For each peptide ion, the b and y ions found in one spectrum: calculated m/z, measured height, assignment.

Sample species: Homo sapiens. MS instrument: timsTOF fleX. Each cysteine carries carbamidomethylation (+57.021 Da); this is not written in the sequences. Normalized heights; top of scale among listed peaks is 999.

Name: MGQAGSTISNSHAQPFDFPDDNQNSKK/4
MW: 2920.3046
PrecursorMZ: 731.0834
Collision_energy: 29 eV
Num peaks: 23
317.128 806 b3
388.165 806 b4
417.209 701 y7^2
445.186 552 b5
523.249 929 y9^2
532.218 596 b6
596.783 964 y10^2
685.810 990 b14^2
718.384 324 y6
727.831 999 y12^2
734.336 333 b15^2
746.350 421 b8
776.357 517 y13^2
807.870 736 b16^2
833.411 219 y7
840.387 990 y14^2
865.384 491 b17^2
948.438 500 y8
1045.491 96 y9
1088.488 315 y19^2
1145.030 403 y20^2
1192.559 482 y10
1195.554 657 y21^2

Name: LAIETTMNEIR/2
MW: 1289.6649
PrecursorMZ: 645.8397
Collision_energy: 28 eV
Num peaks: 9
417.246 723 y3
531.289 999 y4
662.329 868 y5
763.377 408 y6
864.424 605 y7
993.467 841 y8
1106.551 118 y9
1116.561 539 b10
1177.588 394 y10

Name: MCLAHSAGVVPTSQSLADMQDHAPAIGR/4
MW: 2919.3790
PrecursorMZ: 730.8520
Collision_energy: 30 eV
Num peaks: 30
345.224 503 y3
405.162 248 b3
414.678 220 b8^2
464.212 400 b9^2
513.314 420 y5
513.747 785 b10^2
562.273 606 b11^2
584.352 331 y6
605.785 579 y11^2
612.797 462 b12^2
613.258 496 b5
641.304 710 y12^2
697.846 489 y13^2
700.291 593 b6
721.410 62 y7
741.362 496 y14^2
771.328 172 b7
805.391 441 y15^2
828.349 317 b8
836.437 83 y8
848.907 462 y16^2
899.431 565 y17^2
927.418 579 b9
947.957 999 y18^2
964.496 420 y9
997.492 620 y19^2
1026.486 531 b10
1210.563 282 y11
1224.586 152 b12
1281.600 289 y12

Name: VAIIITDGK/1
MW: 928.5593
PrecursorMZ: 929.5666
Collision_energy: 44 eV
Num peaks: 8
284.197 632 b3
397.281 418 b4
420.209 837 y4
510.365 897 b5
533.293 999 y5
611.413 427 b6
646.377 188 y6
726.440 606 b7